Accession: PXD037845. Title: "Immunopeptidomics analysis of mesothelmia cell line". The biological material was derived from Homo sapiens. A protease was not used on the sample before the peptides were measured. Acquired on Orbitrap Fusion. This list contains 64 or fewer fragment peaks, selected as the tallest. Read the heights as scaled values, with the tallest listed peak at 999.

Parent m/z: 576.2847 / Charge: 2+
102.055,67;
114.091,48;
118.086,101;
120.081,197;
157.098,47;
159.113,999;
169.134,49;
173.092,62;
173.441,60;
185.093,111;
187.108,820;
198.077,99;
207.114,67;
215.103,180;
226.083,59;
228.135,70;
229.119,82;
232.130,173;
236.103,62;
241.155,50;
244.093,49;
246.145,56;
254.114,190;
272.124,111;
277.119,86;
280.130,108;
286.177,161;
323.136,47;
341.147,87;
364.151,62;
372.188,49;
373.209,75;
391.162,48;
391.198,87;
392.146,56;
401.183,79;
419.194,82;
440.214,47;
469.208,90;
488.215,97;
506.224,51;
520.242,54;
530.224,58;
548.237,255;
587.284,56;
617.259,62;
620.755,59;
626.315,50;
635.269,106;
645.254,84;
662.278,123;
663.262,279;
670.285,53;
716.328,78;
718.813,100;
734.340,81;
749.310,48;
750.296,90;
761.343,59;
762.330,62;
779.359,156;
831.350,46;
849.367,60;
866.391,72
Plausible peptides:
* SVVSPSSFENV (high, 99%)
Mods: none
Theoretical neutral mass: 1150.5506 Da
Matched intensity: 62%
Cleavages seen: 5 of 10
Source protein: Cell division control protein 42 homolog (CDC42, P60953)
Position in protein: 83-93
Taxon: Homo sapiens
Precursor neutral mass: 1150.555 Da
Stretches of unproven order: S1-V2, P5-E9
Identified fragments:
y1 118.086
y2 232.130
y7 779.359
y8 866.391
b2 187.108
b3 286.177
b4 373.209
y2-NH3 215.103
y7-H2O 761.343
y7-NH3 762.330
y8-NH3 849.367
b7-H2O 626.315
a2 159.113
int. SP-CO 157.098
int. SP 185.093
int. EN-H2O 226.083
int. EN 244.093
int. SPS-H2O 254.114
int. SPS 272.124
int. FE 277.119
int. SFE 364.151
int. FEN 391.162
int. PSSF 419.194
int. PSSFE 548.237
int. PSSFEN 662.278
immonium E 102.055
immonium F 120.081